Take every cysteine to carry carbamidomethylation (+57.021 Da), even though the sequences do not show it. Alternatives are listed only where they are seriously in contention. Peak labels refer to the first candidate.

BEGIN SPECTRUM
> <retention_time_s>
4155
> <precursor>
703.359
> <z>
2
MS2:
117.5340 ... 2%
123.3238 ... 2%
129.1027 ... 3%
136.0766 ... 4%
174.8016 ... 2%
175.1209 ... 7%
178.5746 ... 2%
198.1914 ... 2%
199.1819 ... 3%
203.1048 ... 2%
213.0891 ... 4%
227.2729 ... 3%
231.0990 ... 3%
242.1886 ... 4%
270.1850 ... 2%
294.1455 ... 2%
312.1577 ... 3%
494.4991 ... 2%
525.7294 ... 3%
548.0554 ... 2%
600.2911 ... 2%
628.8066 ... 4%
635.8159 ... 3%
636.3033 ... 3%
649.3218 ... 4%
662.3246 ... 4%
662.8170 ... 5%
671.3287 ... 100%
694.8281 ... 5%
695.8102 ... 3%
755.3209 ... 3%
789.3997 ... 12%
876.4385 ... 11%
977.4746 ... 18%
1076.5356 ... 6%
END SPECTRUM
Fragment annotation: 175.1209 -> y1, 203.1048 -> a2, 213.0891 -> b2-H2O, 231.0990 -> b2, 312.1577 -> b3-H2O, 694.8281 -> prec-NH3 2+, 789.3997 -> y7, 876.4385 -> y8, 977.4746 -> y9, 1076.5356 -> y10
Ranked matches:
1) ETVVTSPMEGTVR (confidence 0.99)
Mods: none; Formula: C58H100N16O22S; Calculated monoisotopic mass: 1404.6919 Da; Bond coverage: 6 of 12; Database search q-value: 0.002; From protein: Pyruvate carboxylase, mitochondrial (PC, P11498); Residues: 1146-1158; Taxon: Homo sapiens; Neutral mass: 1404.703 Da

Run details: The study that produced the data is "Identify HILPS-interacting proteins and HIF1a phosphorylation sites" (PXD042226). This one is from Homo sapiens. Sample conditions: material: RNA pull-down eluate; treatment: bait: biotinylated antisense HILPS RNA (control). Digestion was done with trypsin. Spectra were acquired by HCD fragmentation; the instrument was Q Exactive.